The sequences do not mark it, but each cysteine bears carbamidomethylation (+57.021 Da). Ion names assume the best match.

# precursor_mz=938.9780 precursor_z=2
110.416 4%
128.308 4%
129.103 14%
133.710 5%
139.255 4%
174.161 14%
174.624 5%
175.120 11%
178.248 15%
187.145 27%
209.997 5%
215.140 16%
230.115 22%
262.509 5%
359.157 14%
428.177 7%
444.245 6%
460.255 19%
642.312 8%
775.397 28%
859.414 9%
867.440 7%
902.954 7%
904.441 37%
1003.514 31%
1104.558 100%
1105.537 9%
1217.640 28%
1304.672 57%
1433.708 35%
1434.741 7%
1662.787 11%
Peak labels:
ion	m/z
y10	1104.558
y12	1304.672
y8	904.441
y13	1433.708
y9	1003.514
y11	1217.640
y7	775.397
a2	187.145
int. TQ	230.115
y4	460.255
b2	215.140
int. TQE	359.157
y1	175.120
b6-H2O	642.312
b4	444.245
Match: TITQESITVESVEGVER (0.99)
PTMs: none; Molecular formula: C78H133N21O32; Matched intensity: 77%; Bond coverage: 10 of 16; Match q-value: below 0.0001; Order not fixed by the main ion series: T1-I2, T3-Q4, S11-E13, G14-E16

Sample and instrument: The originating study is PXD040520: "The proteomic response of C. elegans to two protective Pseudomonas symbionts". The biological material was derived from Caenorhabditis elegans. Recorded for this sample: material: whole body; genotype: wild type; treatment: Escherichia coli OP50 (control); time: 12 h post L4 (young adult); medium: peptone-free medium plates. Protease used: trypsin. For these measurements the instrument was Orbitrap Fusion Lumos and fragmentation was done by HCD.